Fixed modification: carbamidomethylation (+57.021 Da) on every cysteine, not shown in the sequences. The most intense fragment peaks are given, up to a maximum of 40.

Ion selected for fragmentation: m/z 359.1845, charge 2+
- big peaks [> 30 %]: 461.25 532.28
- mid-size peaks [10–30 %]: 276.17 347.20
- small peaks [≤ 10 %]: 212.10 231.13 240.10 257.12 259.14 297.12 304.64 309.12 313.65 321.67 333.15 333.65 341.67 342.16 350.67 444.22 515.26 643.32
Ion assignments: 276.17: y2+ +TR | 347.20: y3+ +A | 461.25: y4+ +N | 231.13: y4++ | 532.28: y5+ +A | 257.12: b3+ +GQA | 259.14: y2-NH3+ | 444.22: y4-NH3+ | 515.26: y5-NH3+ | 643.32: y6-NH3+ | 321.67: y6-H2O++ | 240.10: b3-NH3+ | 350.67: parent-NH3++
Putative IDs: {"GQANATR": "99%"}
PTMs: none; Calculated monoisotopic mass: 716.3566 Da; Cleavages seen: 4 of 6; Source protein: Microtubule-associated protein tau (MAPT, P10636); Position in protein: 481-487; Measured neutral mass: 716.354 Da

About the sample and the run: Source species: Homo sapiens. Digest: trypsin. The peptide ions were fragmented by HCD; the mass spectrometer was Orbitrap Exploris 480.